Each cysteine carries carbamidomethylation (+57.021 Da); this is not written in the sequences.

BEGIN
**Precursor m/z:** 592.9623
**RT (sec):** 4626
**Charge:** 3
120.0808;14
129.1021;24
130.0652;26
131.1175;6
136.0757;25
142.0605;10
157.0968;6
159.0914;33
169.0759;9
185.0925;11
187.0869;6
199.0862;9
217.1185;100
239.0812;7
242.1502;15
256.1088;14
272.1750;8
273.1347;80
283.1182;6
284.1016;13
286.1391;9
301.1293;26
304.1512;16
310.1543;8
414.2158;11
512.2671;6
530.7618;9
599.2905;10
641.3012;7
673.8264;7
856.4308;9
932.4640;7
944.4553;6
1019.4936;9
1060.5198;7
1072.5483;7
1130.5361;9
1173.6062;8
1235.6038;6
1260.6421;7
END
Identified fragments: 217.12: y2 +PT, 304.15: y3 +S, 944.46: y9, 1072.55: y10 +K, 1235.60: y11 +Y, 301.13: b2 +NW, 414.22: b3 +I, 1019.49: b8, 286.14: y3-H2O, 673.83: y12-NH3 2+, 283.12: b2-H2O, 284.10: b2-NH3, 273.13: a2, 157.10: int SP-CO, 185.09: int SP, 242.15: int IQ, 120.08: Imm-F, 136.08: Imm-Y, 159.09: Imm-W
Peptide: NWIQYKEGFGHLSPT, 99%
Formula: C83H117N21O23; Theoretical neutral mass: 1775.8631 Da; Precursor mass error: +1.1 ppm; Share of listed intensity explained: 66%; Bonds covered: 8 of 14; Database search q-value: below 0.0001; Protein: Fibrinogen gamma chain (FGG, P02679); Neutral mass: 1775.865 Da; Termini: one end was not made by the enzyme; Order taken from the database: N1-W2, E7-G8, F9-L12, P14-T15

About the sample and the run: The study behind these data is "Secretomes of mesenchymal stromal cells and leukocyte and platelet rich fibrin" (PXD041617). This one is from Homo sapiens. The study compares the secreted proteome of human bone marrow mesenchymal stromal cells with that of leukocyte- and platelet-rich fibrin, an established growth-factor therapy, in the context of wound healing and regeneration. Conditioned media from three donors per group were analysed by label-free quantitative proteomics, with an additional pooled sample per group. Sample details: material: L-PRF conditioned medium; extract: conditioned medium, 3 kDa ultrafiltration. The protein sample was treated with trypsin for digestion. Fragment spectra were generated by HCD and measured on LTQ Orbitrap Elite.